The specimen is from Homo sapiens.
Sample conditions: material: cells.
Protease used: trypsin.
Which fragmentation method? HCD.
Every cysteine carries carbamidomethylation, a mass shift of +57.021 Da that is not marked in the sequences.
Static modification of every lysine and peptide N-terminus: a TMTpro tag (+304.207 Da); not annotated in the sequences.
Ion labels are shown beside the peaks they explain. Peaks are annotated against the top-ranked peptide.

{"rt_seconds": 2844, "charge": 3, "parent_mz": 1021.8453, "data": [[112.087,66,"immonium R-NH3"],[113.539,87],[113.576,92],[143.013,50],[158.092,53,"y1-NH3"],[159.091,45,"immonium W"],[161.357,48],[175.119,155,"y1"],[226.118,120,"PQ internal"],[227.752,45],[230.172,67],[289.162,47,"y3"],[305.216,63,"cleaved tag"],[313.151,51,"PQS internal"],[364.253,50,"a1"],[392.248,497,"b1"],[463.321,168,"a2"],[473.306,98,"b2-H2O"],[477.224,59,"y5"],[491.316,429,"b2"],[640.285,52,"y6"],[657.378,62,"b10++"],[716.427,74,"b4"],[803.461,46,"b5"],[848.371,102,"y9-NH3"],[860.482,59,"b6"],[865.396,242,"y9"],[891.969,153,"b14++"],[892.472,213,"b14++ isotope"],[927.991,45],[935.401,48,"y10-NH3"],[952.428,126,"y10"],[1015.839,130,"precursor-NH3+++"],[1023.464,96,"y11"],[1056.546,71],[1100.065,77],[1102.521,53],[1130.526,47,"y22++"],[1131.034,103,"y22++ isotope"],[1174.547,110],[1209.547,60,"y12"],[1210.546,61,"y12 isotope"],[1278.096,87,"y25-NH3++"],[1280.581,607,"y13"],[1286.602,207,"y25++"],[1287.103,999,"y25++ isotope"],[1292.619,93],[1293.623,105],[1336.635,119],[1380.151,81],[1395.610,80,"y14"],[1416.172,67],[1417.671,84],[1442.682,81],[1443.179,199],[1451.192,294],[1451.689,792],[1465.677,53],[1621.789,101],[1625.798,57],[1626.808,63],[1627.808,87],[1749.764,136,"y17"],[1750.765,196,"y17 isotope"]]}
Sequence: SVPQSGPTVRPQEDAWASPGAYGMGGR with an M+1 precursor
How sure: 45%
Not ruled out: SVPQSGPTVRPQ(+0.98)EDAWASPGAYGMGGR, probability 40%
Protein's organism: Homo sapiens | Precursor neutral mass: 3062.514 Da (M+1 peak)